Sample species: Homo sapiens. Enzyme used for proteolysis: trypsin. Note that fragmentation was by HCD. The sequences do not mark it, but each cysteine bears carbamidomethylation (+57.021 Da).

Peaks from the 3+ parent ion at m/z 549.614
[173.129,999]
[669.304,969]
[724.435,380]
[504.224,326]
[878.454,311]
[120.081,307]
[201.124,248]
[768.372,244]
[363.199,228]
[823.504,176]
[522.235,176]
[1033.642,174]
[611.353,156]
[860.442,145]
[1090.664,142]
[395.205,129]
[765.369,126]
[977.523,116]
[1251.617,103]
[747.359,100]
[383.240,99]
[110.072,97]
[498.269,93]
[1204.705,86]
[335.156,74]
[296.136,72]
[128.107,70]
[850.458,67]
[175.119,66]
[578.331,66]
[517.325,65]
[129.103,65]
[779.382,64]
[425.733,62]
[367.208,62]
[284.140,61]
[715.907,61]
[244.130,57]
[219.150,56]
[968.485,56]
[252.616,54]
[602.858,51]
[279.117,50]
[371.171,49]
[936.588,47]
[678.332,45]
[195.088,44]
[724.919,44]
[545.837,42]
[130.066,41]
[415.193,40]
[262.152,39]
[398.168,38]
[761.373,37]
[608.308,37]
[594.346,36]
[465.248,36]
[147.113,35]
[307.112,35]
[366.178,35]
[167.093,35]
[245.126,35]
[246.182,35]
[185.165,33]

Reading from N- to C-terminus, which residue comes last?
Arginine, symbol R.

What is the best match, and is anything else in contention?
VTGHPWSLVFCTSR, very likely

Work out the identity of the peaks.
ion	m/z
H immonium	110.072
F immonium	120.081
a2+	173.129
y1+	175.119
b2+	201.124
y2-NH3+	245.126
y2+	262.152
internal TGH	296.136
y3+	363.199
a4+	367.208
internal PWS	371.171
b4+	395.205
b6+	678.332
b7-H2O+	747.359
b7+	765.369
a8+	850.458
b8-H2O+	860.442
b8+	878.454
b9+	977.523

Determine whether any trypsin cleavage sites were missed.
Zero.

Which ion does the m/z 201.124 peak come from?
The ion observed at m/z 201.124 is b2+. It represents the first 2 residues (VT), charge 1+.

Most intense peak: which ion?
For m/z 173.129, the assignment is a2+: the first 2 residues (VT), charge 1+, minus CO.

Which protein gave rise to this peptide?
TLD domain-containing protein 2 (TLDC2, A0PJX2), residues 72 to 85.